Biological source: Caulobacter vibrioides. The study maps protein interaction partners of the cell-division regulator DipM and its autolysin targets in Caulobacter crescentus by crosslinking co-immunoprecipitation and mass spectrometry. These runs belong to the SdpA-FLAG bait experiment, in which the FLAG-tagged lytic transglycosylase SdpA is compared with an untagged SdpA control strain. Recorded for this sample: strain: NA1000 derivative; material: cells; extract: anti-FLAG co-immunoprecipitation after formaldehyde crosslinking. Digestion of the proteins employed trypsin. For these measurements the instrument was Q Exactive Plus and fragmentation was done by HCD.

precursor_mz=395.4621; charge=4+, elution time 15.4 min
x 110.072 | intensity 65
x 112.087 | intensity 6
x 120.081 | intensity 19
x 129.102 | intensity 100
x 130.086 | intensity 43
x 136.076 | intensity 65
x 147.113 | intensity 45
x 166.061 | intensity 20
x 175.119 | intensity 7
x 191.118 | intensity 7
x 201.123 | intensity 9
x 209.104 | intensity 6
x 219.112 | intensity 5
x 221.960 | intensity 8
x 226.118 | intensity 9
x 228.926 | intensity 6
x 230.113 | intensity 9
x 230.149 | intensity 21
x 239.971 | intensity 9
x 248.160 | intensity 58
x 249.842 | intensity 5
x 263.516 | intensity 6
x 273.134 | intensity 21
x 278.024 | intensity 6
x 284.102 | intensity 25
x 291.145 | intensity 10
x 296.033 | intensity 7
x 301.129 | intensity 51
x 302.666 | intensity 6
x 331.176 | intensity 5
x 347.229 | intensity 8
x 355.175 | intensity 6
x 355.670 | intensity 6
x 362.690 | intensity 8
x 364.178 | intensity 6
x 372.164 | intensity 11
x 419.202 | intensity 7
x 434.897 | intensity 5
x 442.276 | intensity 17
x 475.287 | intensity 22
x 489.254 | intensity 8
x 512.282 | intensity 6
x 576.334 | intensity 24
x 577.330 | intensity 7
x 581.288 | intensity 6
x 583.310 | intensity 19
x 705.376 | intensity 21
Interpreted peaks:
mz,ion
129.102,y1-H2O
110.072,immonium H
136.076,immonium Y
248.160,y2
301.129,internal-YH
147.113,y1
130.086,y1-NH3
576.334,y6
475.287,y5
230.149,y2-H2O
705.376,y7
273.134,internal-YH-CO
583.310,y11 2+
120.081,immonium F
372.164,internal-YHA
230.113,internal-TGA
201.123,y4-NH3 2+
489.254,y13 3+
347.229,y3
191.118,internal-AF-CO
209.104,internal-HA
581.288,b10 2+
434.897,y12 3+
219.112,internal-AF
Assignment: LYHAFNKETGAVTK (high, 99%)
Modified residues: none; Chemical formula: C72H111N19O21; Precursor mass error: -0.6 ppm; Share of listed intensity explained: 77%; Backbone bonds with an ion: 10 of 13; Protein match: Ribonucleoside-diphosphate reductase subunit beta (CCNA_00261, A0A0H3C4U9); Taxon: Caulobacter vibrioides; Observed mass: 1577.819 Da; Residues the ladder does not order: A4-K7